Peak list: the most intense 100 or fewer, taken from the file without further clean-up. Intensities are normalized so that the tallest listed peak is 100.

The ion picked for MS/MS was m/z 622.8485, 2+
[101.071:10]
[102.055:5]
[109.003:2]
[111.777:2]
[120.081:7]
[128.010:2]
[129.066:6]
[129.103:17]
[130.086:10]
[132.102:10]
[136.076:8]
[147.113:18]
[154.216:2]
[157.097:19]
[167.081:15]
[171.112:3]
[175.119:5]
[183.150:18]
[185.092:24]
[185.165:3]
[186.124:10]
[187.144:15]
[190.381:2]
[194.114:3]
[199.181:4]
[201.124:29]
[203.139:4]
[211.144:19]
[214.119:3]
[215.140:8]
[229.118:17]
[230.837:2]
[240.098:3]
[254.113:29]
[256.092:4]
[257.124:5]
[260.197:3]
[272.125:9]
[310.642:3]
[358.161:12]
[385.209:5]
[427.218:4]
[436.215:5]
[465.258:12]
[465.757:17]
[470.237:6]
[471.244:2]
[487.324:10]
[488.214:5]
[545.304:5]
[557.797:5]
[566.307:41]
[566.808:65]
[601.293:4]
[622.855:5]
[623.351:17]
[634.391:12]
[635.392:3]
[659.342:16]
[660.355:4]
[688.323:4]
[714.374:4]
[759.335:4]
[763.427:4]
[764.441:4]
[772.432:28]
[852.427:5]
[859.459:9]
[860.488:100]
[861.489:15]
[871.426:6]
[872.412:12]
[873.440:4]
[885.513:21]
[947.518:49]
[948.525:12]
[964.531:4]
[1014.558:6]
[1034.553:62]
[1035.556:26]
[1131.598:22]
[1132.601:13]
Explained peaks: E immonium (102.055), F immonium (120.081), y1-H2O (129.103), y1-NH3 (130.086), y1 (147.113), internal PS-CO (157.097), internal PS-H2O (167.081), a2 (183.150), internal PS (185.092), b2 (211.144), internal PSS-H2O (254.113), y2 (260.197), internal PSS (272.125), b4 (385.209), y8-H2O++ (465.258), y4 (487.324), internal PEFN (488.214), y10-NH3++ (557.797), y10++ (566.307), internal PEFNL (601.293), y5 (634.391), y5 M+1 (635.392), y6 (763.427), y7 (860.488), y7 M+1 (861.489), b8 (872.412), y8 (947.518), y8 M+1 (948.525), y9 (1034.553), y9 M+1 (1035.556), y10 (1131.598), y10 M+1 (1132.601)
Proposed peptides:
  IPSSPEFNLLK (prob. 99%)
Formula: C58H93N13O17
Error: +1.0 ppm
Taxon: Drosophila melanogaster
Observed mass: 1243.682 Da
Residues whose order the peaks leave open: none

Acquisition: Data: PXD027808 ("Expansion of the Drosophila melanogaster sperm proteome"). Sample species: Drosophila melanogaster. The sample: strain: w1118; material: sperm from seminal vesicles; time: 7 days old; medium: cornmeal medium. The proteins underwent trypsin digestion. Instrument = Q Exactive.